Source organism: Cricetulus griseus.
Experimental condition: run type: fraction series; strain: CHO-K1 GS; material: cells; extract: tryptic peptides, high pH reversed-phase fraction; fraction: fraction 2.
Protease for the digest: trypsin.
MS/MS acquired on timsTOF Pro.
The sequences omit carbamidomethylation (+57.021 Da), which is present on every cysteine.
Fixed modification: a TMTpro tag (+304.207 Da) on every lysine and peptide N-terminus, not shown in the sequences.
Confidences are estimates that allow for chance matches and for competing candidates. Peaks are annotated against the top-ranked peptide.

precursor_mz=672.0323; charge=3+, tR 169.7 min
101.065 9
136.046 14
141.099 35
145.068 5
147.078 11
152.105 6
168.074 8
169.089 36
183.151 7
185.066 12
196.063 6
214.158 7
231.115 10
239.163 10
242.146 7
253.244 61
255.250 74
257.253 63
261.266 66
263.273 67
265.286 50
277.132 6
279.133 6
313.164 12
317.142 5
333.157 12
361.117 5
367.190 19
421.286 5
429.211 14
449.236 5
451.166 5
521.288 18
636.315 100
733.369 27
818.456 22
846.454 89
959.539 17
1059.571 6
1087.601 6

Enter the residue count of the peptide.
Its length is 16 residues.

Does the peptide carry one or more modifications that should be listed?
No, none to report.

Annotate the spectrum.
{"b3+": 636.32, "b5+": 846.45, "b4+": 733.37, "a5+": 818.46, "b2+": 521.29, "b6+": 959.54, "y4+": 429.21, "y1+": 147.08, "b7+": 1087.60}

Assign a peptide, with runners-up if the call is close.
1. TDDPLLQLLQGSPANQ: 99%

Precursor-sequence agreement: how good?
The error is +2.4 ppm, given a calculated m/z of 672.0307.

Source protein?
m7GpppX diphosphatase (Dcps, G3HFJ1), residues 322 to 337.

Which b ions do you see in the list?
b2, b3, b4, b5, b6 and b7.

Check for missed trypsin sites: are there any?
Count: 0.